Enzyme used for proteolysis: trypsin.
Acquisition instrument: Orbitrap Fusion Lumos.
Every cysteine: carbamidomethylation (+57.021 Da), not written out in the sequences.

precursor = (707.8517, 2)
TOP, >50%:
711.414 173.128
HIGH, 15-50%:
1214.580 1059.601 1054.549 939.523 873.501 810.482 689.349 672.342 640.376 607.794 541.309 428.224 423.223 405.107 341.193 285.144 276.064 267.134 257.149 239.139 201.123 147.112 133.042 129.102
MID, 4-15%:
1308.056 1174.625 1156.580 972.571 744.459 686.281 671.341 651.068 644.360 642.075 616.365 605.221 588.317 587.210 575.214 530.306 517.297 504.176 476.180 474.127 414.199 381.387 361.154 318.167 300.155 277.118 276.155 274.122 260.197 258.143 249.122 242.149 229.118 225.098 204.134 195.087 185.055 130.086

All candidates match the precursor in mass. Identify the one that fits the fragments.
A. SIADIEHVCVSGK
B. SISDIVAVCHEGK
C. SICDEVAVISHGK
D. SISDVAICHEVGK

C, i.e. SICDEVAVISHGK.

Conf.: 0.99
Identified fragments:
173.128,a2
711.414,y7
1214.580,y11
810.482,y8
428.224,y4
276.064,CD internal
541.309,y5
133.042,immonium C(cam)
405.107,CDE internal
1054.549,y10
640.376,y6
341.193,y3
201.123,b2
939.523,y9
147.112,y1
607.794,y11++
129.102,y1-H2O
504.176,CDEV internal
476.180,b4
361.154,b3
204.134,y2
274.122,IC internal
225.098,SH internal
130.086,y1-NH3
229.118,EV internal
686.281,b6-H2O
587.210,b5-H2O
300.155,EVA internal
195.087,HG internal
605.221,b5
Likely also present: GALDSVEKVQELK (2+), giving b3 242.149, y2 260.197, y4 517.297, y5 616.365, y6 744.459, y7 873.501, y8 972.571, y9 1059.601, b11 1156.580, y10 1174.625